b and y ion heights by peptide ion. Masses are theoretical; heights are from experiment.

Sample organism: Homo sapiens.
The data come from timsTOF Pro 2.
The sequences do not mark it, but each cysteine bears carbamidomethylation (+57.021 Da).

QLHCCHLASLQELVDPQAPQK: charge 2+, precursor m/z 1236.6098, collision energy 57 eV
'372.224': 81 [y3]
'539.240': 100 [b4]
'668.373': 32 [y6]
'699.270': 62 [b5]
'836.329': 75 [b6]
'995.552': 76 [y9]

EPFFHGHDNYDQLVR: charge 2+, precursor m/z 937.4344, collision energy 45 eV
'515.330': 79 [y4]
'630.357': 75 [y5]
'658.298': 100 [b5]
'715.320': 39 [b6]
'907.463': 44 [y7]
'1022.490': 36 [y8]
'1159.549': 74 [y9]
'1216.571': 47 [y10]

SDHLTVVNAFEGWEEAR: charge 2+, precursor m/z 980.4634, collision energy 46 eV
'340.125': 74 [b3]
'375.199': 63 [y3]
'453.209': 100 [b4]
'554.257': 60 [b5]
'653.325': 47 [b6]
'747.342': 31 [y6]
'752.394': 84 [b7]
'876.385': 87 [y7]
'937.474': 63 [b9]
'1023.453': 50 [y8]
'1094.490': 66 [y9]
'1208.533': 31 [y10]
'1307.601': 44 [y11]
'1406.670': 53 [y12]

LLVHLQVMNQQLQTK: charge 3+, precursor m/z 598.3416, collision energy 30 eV
'463.303': 48 [b4]
'467.781': 52 [b8^2]
'489.303': 62 [y4]
'524.802': 52 [b9^2]
'576.387': 70 [b5]
'588.832': 88 [b10^2]
'609.319': 57 [y10^2]
'617.362': 64 [y5]
'652.861': 53 [b11^2]
'704.445': 78 [b6]
'745.420': 36 [y6]
'803.514': 100 [b7]
'840.467': 43 [y14^2]
'859.463': 51 [y7]
'934.554': 47 [b8]
'990.504': 21 [y8]
'1089.572': 45 [y9]
'1176.656': 31 [b10]

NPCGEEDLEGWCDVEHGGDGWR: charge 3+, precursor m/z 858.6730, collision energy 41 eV
'372.134': 56 [b3]
'392.678': 61 [y7^2]
'418.220': 57 [y3]
'506.733': 80 [y9^2]
'558.198': 54 [b5]
'564.247': 48 [y10^2]
'590.268': 90 [y5]
'644.262': 45 [y11^2]
'647.290': 100 [y6]
'687.240': 56 [b6]
'737.302': 46 [y12^2]
'765.813': 65 [y13^2]
'784.349': 74 [y7]
'802.267': 18 [b7]
'830.334': 52 [y14^2]
'886.876': 45 [y15^2]
'913.391': 89 [y8]
'944.389': 49 [y16^2]
'1008.911': 74 [y17^2]
'1012.460': 34 [y9]
'1044.394': 26 [b9]
'1073.432': 65 [y18^2]
'1101.943': 65 [y19^2]
'1127.486': 22 [y10]
'1181.958': 68 [y20^2]
'1287.495': 41 [b11]
'1287.517': 23 [y11]
'1530.618': 48 [y13]

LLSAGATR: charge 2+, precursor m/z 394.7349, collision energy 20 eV
'227.175': 23 [b2]
'314.207': 16 [b3]
'404.225': 43 [y4]
'475.262': 20 [y5]
'562.294': 100 [y6]
'675.378': 29 [y7]

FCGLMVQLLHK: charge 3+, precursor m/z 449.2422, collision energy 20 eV
'308.106': 38 [b2]
'365.128': 4 [b3]
'397.256': 19 [y3]
'434.757': 36 [y7^2]
'478.212': 28 [b4]
'510.340': 39 [y4]
'519.810': 49 [y9^2]
'599.825': 100 [y10^2]
'600.307': 10 [b10^2]
'609.252': 23 [b5]
'638.398': 19 [y5]
'708.321': 22 [b6]
'737.467': 14 [y6]
'836.379': 16 [b7]
'868.507': 23 [y7]
'949.463': 23 [b8]

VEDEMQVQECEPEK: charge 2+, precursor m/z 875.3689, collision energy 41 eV
'344.145': 57 [b3]
'373.208': 65 [y3]
'473.188': 30 [b4]
'502.251': 61 [y4]
'604.228': 47 [b5]
'662.281': 100 [y5]
'732.287': 30 [b6]
'791.324': 44 [y6]
'831.355': 56 [b7]
'919.383': 99 [y7]
'959.414': 31 [b8]
'1018.451': 92 [y8]
'1088.456': 20 [b9]
'1146.510': 35 [y9]
'1277.550': 48 [y10]
'1521.620': 44 [y12]

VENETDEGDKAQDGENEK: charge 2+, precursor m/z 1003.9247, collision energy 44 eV
'229.118': 100 [b2]
'576.262': 48 [y5]
'691.289': 57 [y6]
'817.321': 52 [b7]
'890.385': 63 [y8]
'1018.480': 31 [y9]
'1188.501': 68 [b11]
'1190.528': 15 [y11]
'1434.598': 45 [y13]